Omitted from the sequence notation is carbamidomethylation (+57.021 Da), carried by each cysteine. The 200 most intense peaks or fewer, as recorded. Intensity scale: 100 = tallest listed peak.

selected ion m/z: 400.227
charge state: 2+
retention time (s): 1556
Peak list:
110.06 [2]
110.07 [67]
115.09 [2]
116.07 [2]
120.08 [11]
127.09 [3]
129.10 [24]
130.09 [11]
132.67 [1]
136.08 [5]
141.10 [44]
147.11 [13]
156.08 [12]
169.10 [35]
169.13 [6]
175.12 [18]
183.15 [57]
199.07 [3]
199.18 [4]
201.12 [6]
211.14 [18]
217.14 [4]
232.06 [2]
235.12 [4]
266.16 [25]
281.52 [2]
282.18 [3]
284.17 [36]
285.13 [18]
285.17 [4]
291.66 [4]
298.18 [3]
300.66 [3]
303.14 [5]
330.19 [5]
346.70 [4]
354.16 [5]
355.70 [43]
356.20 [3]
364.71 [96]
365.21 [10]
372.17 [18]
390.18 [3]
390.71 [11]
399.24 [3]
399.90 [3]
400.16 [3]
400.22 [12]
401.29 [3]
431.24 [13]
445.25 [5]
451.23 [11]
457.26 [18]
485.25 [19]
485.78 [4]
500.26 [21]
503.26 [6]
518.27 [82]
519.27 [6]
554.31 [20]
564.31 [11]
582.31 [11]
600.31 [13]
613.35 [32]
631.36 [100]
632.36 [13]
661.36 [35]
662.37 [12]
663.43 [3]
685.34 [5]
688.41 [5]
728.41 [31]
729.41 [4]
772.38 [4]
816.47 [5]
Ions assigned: immonium H 110.07, immonium F 120.08, y1-H2O 129.10, y1-NH3 130.09, a2 141.10, y1 147.11, b2 169.10, internal PL-CO 183.15, internal LS 201.12, internal PL 211.14, y2-H2O 266.16, b3 282.18, y2 284.17, internal FH 285.13, internal PLS 298.18, internal SFH-H2O 354.16, y6-H2O²⁺ 355.70, y6²⁺ 364.71, y6²⁺ isotope 365.21, internal SFH 372.17, y3 431.24, internal LSFH 485.25, y4-H2O 500.26, y4 518.27, y4 isotope 519.27, internal PLSFH 582.31, y5-H2O 613.35, y5 631.36, y5 isotope 632.36, y6 728.41, y6 isotope 729.41
Candidate peptides:
#1 APLSFHK, very strong, 99%
Modifications: none | Calculated monoisotopic mass: 798.4388 Da | Matched intensity: 75% | Backbone bonds with an ion: 6 of 6 | Protein: Sialic acid-binding Ig-like lectin 7 (SIGLEC7, Q9Y286) | Residues: 438-444 | Taxon: Homo sapiens | Order not fixed by the main ion series: none

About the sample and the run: The specimen is from Homo sapiens. Fragmentation mode: HCD.